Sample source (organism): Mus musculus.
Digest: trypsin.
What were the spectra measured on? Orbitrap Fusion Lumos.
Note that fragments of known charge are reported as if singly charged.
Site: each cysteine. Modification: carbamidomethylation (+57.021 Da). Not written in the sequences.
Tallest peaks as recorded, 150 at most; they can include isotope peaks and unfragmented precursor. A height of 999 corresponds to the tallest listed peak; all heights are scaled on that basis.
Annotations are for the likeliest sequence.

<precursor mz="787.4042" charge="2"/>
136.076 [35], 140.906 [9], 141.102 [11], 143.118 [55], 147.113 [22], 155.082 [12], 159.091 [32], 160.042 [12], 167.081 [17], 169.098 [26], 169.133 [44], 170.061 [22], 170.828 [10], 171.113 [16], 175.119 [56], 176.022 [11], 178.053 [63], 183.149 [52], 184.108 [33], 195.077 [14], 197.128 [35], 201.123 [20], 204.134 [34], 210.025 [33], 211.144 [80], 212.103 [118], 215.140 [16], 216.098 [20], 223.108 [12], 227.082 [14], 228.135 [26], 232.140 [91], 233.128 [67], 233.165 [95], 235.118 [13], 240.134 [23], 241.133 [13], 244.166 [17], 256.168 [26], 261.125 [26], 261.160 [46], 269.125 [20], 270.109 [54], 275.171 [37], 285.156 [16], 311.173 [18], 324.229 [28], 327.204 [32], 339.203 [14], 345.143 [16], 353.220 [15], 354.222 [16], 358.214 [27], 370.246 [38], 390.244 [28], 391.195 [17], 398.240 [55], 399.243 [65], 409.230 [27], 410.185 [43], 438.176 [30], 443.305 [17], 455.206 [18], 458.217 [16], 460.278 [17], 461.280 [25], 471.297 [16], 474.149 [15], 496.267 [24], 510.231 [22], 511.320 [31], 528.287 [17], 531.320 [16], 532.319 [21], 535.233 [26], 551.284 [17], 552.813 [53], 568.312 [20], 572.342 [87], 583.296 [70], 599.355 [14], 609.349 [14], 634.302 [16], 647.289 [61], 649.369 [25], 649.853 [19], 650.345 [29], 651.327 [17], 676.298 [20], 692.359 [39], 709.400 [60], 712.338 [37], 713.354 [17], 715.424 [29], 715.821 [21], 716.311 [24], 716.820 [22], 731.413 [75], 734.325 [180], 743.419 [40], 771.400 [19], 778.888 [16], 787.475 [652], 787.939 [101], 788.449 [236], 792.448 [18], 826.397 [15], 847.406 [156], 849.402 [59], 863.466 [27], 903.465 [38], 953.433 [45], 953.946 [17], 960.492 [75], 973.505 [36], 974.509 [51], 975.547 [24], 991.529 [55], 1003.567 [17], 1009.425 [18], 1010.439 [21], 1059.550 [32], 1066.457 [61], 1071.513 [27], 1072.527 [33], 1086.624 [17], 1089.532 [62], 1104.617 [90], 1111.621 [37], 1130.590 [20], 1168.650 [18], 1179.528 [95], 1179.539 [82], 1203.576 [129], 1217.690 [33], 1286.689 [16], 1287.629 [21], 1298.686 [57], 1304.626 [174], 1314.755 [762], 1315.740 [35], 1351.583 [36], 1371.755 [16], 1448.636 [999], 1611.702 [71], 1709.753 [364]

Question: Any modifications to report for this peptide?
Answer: Yes, specifically formylation on T6.

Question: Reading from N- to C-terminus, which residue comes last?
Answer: Residue: arginine (R).

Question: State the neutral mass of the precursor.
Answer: Take the m/z, subtract 1.00728, multiply what remains by 2, and you get 1572.794 Da.

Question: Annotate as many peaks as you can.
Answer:
136.076 Y immonium
143.118 a2
171.113 b2
175.119 y1
232.140 y2
353.220 b4-18
510.231 y4
647.289 y5
716.311 y6-18
734.325 y6
778.888 p-17^2+
847.406 y7
960.492 y8
1071.513 y9-18
1089.532 y9
1203.576 y10
1304.626 y11

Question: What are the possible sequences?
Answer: LGVTNT(+27.99)IISHYDGR [0.90]

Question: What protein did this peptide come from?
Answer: 28S rRNA (cytosine-C(5))-methyltransferase (Nop2, Q922K7), residues 417 to 430.

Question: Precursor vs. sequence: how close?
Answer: The expected m/z is 787.4021, making the error +2.7 ppm.

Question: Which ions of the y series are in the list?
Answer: y1, y2, y4, y5, y6, y7, y8, y9, y10 and y11.